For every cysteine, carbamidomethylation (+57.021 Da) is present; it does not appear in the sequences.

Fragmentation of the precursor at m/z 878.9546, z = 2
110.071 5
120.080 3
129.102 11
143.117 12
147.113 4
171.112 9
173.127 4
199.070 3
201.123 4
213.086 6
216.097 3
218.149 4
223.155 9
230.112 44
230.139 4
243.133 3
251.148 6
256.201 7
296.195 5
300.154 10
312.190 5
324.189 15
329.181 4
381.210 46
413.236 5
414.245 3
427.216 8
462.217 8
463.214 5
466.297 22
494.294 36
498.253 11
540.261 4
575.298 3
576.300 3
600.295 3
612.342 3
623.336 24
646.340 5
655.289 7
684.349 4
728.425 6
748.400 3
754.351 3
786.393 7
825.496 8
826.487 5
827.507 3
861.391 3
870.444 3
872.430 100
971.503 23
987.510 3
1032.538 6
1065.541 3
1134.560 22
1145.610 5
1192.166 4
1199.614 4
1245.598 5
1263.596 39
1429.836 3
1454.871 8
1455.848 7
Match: [Gln->pyro-Glu]-QVIGIEYVPEAIEDAK, probability 99%
Mods: cyclisation to pyroglutamate on the N-terminus | Monoisotopic mass: 1755.8931 Da | Share of listed intensity explained: 67% | Cleavages seen: 11 of 15 | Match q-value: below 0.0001 | Order taken from the database: Q1-I3, P9-E10, E13-D14
Peaks accounted for: 147.113: y1, 218.149: y2, 462.217: y4, 575.298: y5, 646.340: y6, 872.430: y8, 971.503: y9, 1134.560: y10, 1263.596: y11, 324.189: b3, 381.210: b4, 494.294: b5, 623.336: b6, 786.393: b7, 129.102: y1-H2O, 201.123: y2-NH3, 1245.598: y11-H2O, 296.195: a3, 466.297: a5, 870.444: prec-NH3(2+), 143.117: internal IG-CO, 171.112: internal IG, 243.133: internal IE, 300.154: internal GIE, 413.236: internal IGIE, 463.214: internal GIEY, 540.261: internal PEAIE, 655.289: internal PEAIED

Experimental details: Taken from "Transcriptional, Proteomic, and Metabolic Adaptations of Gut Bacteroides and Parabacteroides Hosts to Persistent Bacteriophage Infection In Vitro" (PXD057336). Digest: trypsin. Which instrument and fragmentation? Orbitrap Exploris 480 and HCD.